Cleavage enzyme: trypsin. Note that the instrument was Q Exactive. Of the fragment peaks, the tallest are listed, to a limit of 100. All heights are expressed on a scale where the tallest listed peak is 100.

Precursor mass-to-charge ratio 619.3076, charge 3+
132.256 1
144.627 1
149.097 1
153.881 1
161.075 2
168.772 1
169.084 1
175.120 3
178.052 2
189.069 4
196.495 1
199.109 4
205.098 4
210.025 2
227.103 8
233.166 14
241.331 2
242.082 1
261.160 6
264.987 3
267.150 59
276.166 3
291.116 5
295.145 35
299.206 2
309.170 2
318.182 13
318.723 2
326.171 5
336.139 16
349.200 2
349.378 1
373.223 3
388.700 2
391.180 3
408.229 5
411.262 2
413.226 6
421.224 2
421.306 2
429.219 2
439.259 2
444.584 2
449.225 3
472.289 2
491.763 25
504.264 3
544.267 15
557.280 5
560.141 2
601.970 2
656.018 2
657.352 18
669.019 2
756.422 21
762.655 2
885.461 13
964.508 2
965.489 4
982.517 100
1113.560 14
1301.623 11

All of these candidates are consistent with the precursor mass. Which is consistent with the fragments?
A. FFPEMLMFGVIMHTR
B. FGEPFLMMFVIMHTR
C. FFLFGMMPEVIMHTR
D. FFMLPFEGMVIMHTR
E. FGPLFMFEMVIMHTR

Best fit: C

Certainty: 0.99
Annotation:
175.120: y1
276.166: y2
413.226: y3
544.267: y4
657.352: y5
756.422: y6
885.461: y7
982.517: y8
491.763: y8 2+
1113.560: y9
557.280: y9 2+
1301.623: y11
295.145: b2
408.229: b3
964.508: y8-H2O
965.489: y8-NH3
267.150: a2
161.075: int. GM-CO
189.069: int. GM
199.109: int. PE-CO
205.098: int. FG
227.103: int. PE
233.166: int. FL-CO
261.160: int. FL
318.182: int. LFG
326.171: int. PEV
336.139: int. FGM
439.259: int. PEVI
449.225: int. LFGM